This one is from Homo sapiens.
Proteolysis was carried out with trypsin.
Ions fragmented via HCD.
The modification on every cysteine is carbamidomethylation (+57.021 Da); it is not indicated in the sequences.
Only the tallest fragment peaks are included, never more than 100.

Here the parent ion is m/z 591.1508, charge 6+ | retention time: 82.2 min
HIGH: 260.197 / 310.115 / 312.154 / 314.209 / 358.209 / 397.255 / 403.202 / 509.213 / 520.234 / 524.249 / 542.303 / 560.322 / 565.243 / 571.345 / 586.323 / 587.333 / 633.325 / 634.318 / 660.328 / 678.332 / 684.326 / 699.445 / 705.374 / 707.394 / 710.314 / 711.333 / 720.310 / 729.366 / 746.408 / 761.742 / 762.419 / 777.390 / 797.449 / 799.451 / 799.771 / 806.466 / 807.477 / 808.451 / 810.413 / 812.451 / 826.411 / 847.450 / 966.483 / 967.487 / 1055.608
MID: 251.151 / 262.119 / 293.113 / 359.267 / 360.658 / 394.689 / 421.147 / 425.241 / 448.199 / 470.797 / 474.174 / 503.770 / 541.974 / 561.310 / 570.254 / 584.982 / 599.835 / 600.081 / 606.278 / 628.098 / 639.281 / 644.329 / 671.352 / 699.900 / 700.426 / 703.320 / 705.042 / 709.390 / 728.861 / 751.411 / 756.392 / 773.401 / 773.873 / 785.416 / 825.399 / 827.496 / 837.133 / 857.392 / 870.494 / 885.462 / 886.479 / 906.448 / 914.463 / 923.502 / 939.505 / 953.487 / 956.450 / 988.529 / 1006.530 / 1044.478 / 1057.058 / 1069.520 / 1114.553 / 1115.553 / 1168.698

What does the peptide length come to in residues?
It contains 32 residues.

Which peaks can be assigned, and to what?
260.197 = y2 +IK | 359.267 = y3 +V | 571.345 = y5 +PD | 699.445 = y6 +K | 827.496 = y7 +Q | 470.797 = y8²⁺ +L | 1055.608 = y9 +D | 1168.698 = y10 +L | 812.451 = y14²⁺ | 541.974 = y14³⁺ | 988.529 = y17²⁺ +SQH | 1057.058 = y18²⁺ +H | 705.042 = y18³⁺ | 761.742 = y20³⁺ +GI | 837.133 = y22³⁺ +LL | 509.213 = b5 | 720.310 = b7 +PN | 360.658 = b7²⁺ | 310.115 = internal GHD | 312.154 = internal PDV | 314.209 = internal LSL | 425.241 = internal PDVI | 684.326 = internal PETQLD | 542.303 = y14³⁺ isotope | 705.374 = y18³⁺ isotope

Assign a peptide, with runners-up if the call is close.
AQGHDPNLSLLLGIHSQHPETQLDLQKPDVIK
How sure: high
Alternative assignments: none

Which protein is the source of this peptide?
Isoform 2 of Centrosomal protein of 85 kDa (CEP85, Q6P2H3-2), residues 695 to 726.

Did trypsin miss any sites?
None.

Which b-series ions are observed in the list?
b5 and b7.

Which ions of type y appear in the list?
y2, y3, y5, y6, y7, y8, y9, y10, y14, y17, y18, y20 and y22.